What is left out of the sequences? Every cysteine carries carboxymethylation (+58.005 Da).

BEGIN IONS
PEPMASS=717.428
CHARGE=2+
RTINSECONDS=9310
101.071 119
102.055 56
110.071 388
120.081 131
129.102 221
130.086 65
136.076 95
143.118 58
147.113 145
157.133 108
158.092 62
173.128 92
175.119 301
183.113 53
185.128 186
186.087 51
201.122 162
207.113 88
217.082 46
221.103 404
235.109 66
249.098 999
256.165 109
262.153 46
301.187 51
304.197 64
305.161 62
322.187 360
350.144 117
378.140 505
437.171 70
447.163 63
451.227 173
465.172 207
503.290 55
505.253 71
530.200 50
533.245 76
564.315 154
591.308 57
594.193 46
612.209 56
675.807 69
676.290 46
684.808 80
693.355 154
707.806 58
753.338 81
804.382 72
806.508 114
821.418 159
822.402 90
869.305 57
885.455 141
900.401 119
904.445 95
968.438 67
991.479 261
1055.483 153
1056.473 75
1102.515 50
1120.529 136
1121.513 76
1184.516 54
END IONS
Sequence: NASNLKPVPLVGPK [0.90]
Modified residues: none | Monoisotopic mass: 1432.8402 Da | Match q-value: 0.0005 | Residues whose order the peaks leave open: N1-A2, S3-K6, P7-V11, G12-P13
Peaks accounted for:
y1-H2O: 129.102
y1-NH3: 130.086
y1: 147.113
a2: 158.092
b2: 186.087
y3: 301.187
y8: 806.508

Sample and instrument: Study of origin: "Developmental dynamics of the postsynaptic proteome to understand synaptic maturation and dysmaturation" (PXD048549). The study's record names Callithrix jacchus and Mus musculus. The sample: health: normal; time: adult; extract: postsynaptic density fraction. Proteins were proteolysed with trypsin. Acquisition: HCD on Q Exactive HF-X.